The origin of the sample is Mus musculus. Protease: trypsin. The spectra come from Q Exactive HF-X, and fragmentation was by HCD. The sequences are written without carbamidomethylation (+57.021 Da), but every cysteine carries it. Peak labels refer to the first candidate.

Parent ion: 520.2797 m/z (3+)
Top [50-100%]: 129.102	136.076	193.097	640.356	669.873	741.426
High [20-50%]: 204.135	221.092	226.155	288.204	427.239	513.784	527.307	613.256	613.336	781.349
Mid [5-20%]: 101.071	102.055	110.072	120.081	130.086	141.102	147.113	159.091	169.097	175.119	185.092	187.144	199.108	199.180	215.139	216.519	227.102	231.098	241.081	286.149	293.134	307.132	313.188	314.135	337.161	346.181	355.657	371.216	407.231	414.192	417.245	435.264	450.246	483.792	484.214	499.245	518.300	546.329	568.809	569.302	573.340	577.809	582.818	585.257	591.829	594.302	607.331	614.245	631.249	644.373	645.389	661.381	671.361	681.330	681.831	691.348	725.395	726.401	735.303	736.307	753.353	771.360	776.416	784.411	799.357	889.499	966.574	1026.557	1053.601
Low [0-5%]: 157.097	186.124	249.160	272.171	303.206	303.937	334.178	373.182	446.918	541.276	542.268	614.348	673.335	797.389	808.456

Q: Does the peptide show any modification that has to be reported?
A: The answer is no.

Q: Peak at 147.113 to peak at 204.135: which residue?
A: The separation is 57.022, consistent with glycine (G) at residue mass 57.021.

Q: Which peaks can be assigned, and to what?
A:
- 147.113: y1 +K
- 204.135: y2 +G
- 303.206: y3 +V
- 661.381: y6 +KET
- 776.416: y7 +D
- 889.499: y8 +L
- 1026.557: y9 +H
- 513.784: y9^2
- 577.809: y10^2 +Q
- 613.336: y11^2 +A
- 669.873: y12^2 +I
- 446.918: y12^3
- 221.092: b2 +GY
- 334.178: b3 +I
- 129.102: y1-H2O
- 130.086: y1-NH3
- 186.124: y2-H2O
- 568.809: y10-H2O^2
- 569.302: y10-NH3^2
- 193.097: a2
- 313.188: IAQ internal
- 337.161: AQH internal
- 450.246: IAQH internal
- 101.071: Imm-Q
- 102.055: Imm-E
- 110.072: Imm-H
- 136.076: Imm-Y

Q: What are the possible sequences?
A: GYIAQHLDKETVGK
Confidence: 0.99
Looks chimeric with: EESREPAPESPKPAGVEIR (4+), giving y1 175.119, y2 288.204, y3 417.245, y5 573.340, y6 644.373, y7 741.426, b7 799.357, y9 966.574, y10 1053.601